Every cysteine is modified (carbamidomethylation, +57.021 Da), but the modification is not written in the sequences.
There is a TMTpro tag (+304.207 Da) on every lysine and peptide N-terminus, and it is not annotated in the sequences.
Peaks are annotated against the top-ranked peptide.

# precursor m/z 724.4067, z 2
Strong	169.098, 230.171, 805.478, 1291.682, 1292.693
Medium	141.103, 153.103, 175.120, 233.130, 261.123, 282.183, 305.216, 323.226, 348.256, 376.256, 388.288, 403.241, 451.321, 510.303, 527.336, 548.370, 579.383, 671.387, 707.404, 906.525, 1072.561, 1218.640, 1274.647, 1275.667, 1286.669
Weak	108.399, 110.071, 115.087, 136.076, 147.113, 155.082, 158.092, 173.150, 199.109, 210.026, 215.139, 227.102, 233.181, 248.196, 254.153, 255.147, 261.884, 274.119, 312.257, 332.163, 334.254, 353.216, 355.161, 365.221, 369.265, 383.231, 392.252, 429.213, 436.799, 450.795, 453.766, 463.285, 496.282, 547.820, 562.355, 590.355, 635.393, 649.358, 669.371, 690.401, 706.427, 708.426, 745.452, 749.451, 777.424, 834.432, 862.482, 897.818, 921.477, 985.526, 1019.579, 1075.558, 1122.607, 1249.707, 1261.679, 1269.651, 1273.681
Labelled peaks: 158.092 y1-NH3; 175.120 y1; 305.216 intact tag; 348.256 a1; 376.256 b1; 463.285 b2; 510.303 y5-NH3; 527.336 y5; 649.358 b3; 671.387 y7; 777.424 b4; 834.432 b5; 921.477 b6; 985.526 y9; 1072.561 y10; 1075.558 b8; 1273.681 b10
Best hit: ASWQGSPGVVR
Confidence: near certain, 99%
Elemental formula: C58[13C]7H103N17[15N]2O18
Share of listed intensity explained: 17%
Bond coverage: 8 of 10
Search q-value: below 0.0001
Protein: Relaxin-3 (Rln3, Q8CHK2)
Location: 104-114
Neutral mass: 1446.799 Da

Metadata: Taxon: Mus musculus. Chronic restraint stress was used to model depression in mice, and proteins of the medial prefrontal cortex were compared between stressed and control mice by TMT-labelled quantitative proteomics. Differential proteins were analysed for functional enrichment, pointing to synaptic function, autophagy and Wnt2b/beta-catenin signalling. Recorded for this sample: material: medial prefrontal cortex. Enzymatic digestion was performed using trypsin. Acquisition was done on Orbitrap Fusion Lumos.